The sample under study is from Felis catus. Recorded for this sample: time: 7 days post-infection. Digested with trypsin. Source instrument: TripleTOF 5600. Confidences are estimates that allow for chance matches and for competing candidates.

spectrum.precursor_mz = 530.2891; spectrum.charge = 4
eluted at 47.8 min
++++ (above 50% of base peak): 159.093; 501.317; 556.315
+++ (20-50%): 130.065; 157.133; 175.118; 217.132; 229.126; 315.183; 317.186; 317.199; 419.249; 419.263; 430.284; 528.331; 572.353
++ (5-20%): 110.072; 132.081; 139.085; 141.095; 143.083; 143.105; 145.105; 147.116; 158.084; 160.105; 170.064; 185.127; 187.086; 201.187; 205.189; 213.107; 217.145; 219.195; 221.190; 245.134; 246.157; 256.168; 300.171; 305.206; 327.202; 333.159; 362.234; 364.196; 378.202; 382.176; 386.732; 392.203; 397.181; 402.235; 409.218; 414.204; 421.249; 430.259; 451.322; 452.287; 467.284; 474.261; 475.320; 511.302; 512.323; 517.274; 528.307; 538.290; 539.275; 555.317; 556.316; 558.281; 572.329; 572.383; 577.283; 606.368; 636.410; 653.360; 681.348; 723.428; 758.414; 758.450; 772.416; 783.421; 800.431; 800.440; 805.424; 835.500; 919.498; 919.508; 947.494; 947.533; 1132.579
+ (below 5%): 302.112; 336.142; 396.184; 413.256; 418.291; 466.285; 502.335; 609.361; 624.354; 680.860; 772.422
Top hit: [iTRAQ8plex]-NHPFFQGLDWAALAAR (prob. 90%)
Mods: an iTRAQ 8-plex tag on the N-terminus; Chemical formula: C92[13C]7H144N27[15N]O24; Theoretical neutral mass: 2117.1113 Da; Mass error: +7.5 ppm; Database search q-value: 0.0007; Protein: Ribosomal protein S6 kinase (RPS6KA4, A0ABI7ZET0); Protein's organism: Felis catus; Residues the ladder does not order: L8-D9
Fragment matches: 110.072 -> immonium H | 143.083 -> internal-AA | 157.133 -> internal-AL-CO | 159.093 -> immonium W | 175.118 -> y1 | 185.127 -> internal-AL | 229.126 -> y2-NH3 | 246.157 -> y2 | 256.168 -> internal-AAL | 300.171 -> y3-NH3 | 302.112 -> internal-DW | 317.199 -> y3 | 327.202 -> internal-AALA | 333.159 -> internal-FQG | 392.203 -> b4-NH3^2+ | 413.256 -> y4-NH3 | 419.249 -> b1 | 430.284 -> y4 | 474.261 -> b5^2+ | 501.317 -> y5 | 538.290 -> b6^2+ | 555.317 -> y6-NH3 | 556.315 -> b2 | 558.281 -> b7-NH3^2+ | 572.353 -> y6 | 653.360 -> b3 | 680.860 -> b9^2+ | 783.421 -> b4-NH3 | 800.431 -> b4 | 919.508 -> a5 | 947.494 -> b5 | 1132.579 -> b7